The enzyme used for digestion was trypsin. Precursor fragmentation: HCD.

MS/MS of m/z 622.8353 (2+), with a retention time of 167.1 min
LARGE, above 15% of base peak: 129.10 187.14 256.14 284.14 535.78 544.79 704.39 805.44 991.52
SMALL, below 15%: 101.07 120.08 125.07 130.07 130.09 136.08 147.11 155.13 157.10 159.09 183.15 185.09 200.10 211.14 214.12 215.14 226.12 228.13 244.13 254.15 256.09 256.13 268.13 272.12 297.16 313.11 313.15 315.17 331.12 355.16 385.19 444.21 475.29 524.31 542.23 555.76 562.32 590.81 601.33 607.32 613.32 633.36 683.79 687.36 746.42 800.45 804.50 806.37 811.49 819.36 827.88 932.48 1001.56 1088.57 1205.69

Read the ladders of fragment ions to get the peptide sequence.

Precursor: m/z 622.8353; charge: 2+; neutral mass: 1243.656 Da.

From a start of water plus a proton (19.018), the y ions read from the C-terminal end:
y1 147.11: +128.09 = K
y(n) 475.29: +328.18 = an open gap
y(n) 562.32: +87.03 = S
y(n) 633.36: +71.04 = A
y(n) 704.39: +71.03 = A
y(n) 805.44: +101.05 = T
y(n) 991.52: +186.08 = W
y(n) 1088.57: +97.05 = P
Gap between the last y ion and the whole peptide (MH+): 156.09 = a gap, perhaps R, or G + V

The b ions, taken from the N-terminus, build up from a proton (1.007):
b(n) 157.10: +156.09 = a gap, perhaps R, or G + V
b(n) 254.15: +97.05 = P

Reading, N- to C-terminus: <gap 156.09>PWTAAS<gap 328.18>K (unresolved stretches are given as masses).

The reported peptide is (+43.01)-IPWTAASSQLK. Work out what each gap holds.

Gap 156.09 -> (+43.01)-I (156.090)
Gap 328.18 -> SQL (328.175)
Peptide mass: 1243.656 Da (calculated).

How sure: 99%
Identified fragments: 147.11 [y1]; 475.29 [y4]; 562.32 [y5]; 633.36 [y6]; 704.39 [y7]; 805.44 [y8]; 991.52 [y9]; 1088.57 [y10]; 544.79 [y10++]; 157.10 [b1]; 254.15 [b2]; 130.09 [y1-NH3]; 687.36 [y7-NH3]; 535.78 [y10-H2O++]; 129.10 [a1]; 226.12 [TAA-H2O internal]; 244.13 [TAA internal]; 256.14 [PW-CO internal]; 284.14 [PW internal]; 385.19 [PWT internal]; 101.07 [Imm-Q]; 159.09 [Imm-W]